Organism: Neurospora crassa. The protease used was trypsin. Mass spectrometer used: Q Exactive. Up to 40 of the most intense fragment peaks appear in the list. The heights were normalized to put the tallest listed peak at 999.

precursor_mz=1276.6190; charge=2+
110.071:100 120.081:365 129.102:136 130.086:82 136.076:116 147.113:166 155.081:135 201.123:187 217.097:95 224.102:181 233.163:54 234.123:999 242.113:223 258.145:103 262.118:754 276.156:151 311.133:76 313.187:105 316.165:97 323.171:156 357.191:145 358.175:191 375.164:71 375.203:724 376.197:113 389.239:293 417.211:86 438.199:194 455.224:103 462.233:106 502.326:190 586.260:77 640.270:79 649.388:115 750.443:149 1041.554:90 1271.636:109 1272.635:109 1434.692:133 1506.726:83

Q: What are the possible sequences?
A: NFLSPGSVNMAYTEYQTFILEK - very strong

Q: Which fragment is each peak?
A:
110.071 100 ?
120.081 365 imm(F)
129.102 136 y1-18
130.086 82 y1-17
136.076 116 imm(Y)
147.113 166 y1
155.081 135 int(PG)
201.123 187 int(LS)
217.097 95 ?
224.102 181 int(SPG-18)
233.163 54 ?
234.123 999 a2
242.113 223 int(SPG)
258.145 103 y2-18
262.118 754 b2
276.156 151 y2
311.133 76 ?
313.187 105 ?
316.165 97 ?
323.171 156 ?
357.191 145 b3-18
358.175 191 b3-17
375.164 71 ?
375.203 724 b3
376.197 113 ?
389.239 293 y3
417.211 86 ?
438.199 194 ?
455.224 103 int(PGSVN)
462.233 106 b4
502.326 190 y4
586.260 77 int(PGSVNM)
640.270 79 ?
649.388 115 y5
750.443 149 y6
1041.554 90 y8
1271.636 109 y10
1272.635 109 y10 iso1
1434.692 133 y11
1506.726 83 ?

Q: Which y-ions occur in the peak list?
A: y1, y2, y3, y4, y5, y6, y8, y10 and y11.

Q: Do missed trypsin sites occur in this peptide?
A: No missed cleavages.

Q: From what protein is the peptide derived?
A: Small ribosomal subunit protein mS42 (rsm26, Q7S2H6), residues 60 to 81.